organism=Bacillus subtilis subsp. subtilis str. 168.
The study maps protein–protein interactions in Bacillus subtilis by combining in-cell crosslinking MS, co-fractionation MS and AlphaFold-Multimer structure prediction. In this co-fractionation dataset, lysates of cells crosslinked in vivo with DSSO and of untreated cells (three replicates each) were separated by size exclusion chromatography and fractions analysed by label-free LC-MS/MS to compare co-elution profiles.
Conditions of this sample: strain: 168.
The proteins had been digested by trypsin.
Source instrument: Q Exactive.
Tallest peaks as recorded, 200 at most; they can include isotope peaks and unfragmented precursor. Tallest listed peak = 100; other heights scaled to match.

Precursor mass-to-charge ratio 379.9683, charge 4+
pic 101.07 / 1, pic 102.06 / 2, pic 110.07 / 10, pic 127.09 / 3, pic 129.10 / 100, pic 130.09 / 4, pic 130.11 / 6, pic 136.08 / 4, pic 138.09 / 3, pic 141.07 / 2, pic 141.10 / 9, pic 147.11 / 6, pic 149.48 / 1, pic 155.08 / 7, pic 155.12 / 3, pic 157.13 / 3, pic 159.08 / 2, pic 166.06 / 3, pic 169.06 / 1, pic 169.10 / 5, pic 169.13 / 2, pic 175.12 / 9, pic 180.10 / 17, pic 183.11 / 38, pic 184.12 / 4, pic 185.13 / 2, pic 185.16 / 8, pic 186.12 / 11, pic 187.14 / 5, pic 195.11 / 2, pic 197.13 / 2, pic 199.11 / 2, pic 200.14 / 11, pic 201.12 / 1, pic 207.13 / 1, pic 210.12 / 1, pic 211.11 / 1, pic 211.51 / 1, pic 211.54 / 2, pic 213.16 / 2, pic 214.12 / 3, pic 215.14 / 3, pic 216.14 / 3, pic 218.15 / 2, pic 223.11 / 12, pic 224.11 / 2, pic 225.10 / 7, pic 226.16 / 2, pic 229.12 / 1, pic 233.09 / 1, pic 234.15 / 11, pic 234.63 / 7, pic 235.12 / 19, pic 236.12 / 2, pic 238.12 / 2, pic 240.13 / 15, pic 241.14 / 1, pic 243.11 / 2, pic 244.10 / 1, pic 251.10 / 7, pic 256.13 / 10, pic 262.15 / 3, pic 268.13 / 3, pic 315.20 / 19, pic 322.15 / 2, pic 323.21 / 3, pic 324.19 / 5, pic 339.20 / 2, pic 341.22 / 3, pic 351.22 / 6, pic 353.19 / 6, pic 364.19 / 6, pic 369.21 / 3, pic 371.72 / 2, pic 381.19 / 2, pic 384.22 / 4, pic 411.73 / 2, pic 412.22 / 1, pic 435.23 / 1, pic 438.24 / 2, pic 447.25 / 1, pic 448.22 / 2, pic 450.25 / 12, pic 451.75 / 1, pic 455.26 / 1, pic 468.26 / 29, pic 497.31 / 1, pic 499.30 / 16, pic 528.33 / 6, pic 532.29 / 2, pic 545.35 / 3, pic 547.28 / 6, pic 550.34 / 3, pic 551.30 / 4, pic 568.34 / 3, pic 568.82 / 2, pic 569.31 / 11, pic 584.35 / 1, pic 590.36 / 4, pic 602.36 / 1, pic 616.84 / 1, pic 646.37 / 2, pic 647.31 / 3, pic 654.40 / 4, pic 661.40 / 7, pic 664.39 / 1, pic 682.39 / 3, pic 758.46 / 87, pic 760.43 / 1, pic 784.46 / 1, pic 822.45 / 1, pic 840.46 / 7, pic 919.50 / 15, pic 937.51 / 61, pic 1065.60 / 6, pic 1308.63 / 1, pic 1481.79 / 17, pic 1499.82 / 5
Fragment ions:
* 147.11 = y1 +K
* 234.15 = y2 +S
* 468.26 = y4 +PH
* 234.63 = y4(2+)
* 569.31 = y5 +T
* 682.39 = y6 +I
* 840.46 = y8 +GT
* 937.51 = y9 +P
* 1065.60 = y10 +K
* 568.82 = y11(2+) +A
* 169.06 = b2 +GQ(-17.03)
* 268.13 = b3 +V
* 339.20 = b7(2+)
* 129.10 = y1-H2O
* 130.09 = y1-NH3
* 216.14 = y2-H2O
* 353.19 = y3-H2O
* 450.25 = y4-H2O
* 822.45 = y8-H2O
* 411.73 = y8-H2O(2+)
* 412.22 = y8-NH3(2+)
* 919.50 = y9-H2O
* 251.10 = b3-NH3
* 364.19 = b4-NH3
* 141.07 = a2
* 240.13 = a3
* 238.12 = int. PGT-H2O
* 256.13 = int. PGT
* 322.15 = int. PHS
* 324.19 = int. Q(-17.03)VL
* 369.21 = int. PGTI
* 384.22 = int. KPGT
* 110.07 = imm H
* 130.11 = y1-H2O M+1
* 241.14 = a3 M+1
Candidates, best first:
#1 GQ(-17.03)VLAKPGTITPHSK 70%
Measured neutral mass: 1515.844 Da